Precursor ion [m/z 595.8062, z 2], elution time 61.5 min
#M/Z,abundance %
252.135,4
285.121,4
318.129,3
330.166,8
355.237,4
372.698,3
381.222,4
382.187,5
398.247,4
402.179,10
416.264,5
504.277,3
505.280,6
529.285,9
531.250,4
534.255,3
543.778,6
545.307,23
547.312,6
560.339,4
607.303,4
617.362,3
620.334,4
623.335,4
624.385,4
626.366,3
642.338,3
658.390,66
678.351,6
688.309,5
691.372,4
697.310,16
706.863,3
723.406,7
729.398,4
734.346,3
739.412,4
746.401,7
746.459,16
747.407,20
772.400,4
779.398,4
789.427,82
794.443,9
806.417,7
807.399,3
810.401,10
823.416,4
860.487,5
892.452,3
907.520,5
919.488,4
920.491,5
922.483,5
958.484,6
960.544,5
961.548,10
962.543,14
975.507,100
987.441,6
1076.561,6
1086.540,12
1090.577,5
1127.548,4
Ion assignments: 975.507 (y7); 789.427 (y6); 658.390 (y5); 545.307 (y4); 1086.540 (y8-NH3); 402.179 (b3); 958.484 (y7-NH3); 543.778 (y8-NH3^2+); 416.264 (y3); 772.400 (y6-NH3); 318.129 (WM internal)
Proposed sequence: SQWMLEQLR
Probability: 99%
Molecular formula: C52H83N15O15S | Monoisotopic mass: 1189.5914 Da | Intensity explained: 51% | Backbone bonds with an ion: 5 of 8 | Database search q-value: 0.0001 | Organism: Homo sapiens | Residues the ladder does not order: S1-Q2, Q7-R9

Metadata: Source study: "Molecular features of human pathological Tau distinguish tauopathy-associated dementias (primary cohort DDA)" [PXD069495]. The sample was sourced from Homo sapiens. enzyme=trypsin. The mass spectrometer was timsTOF Pro.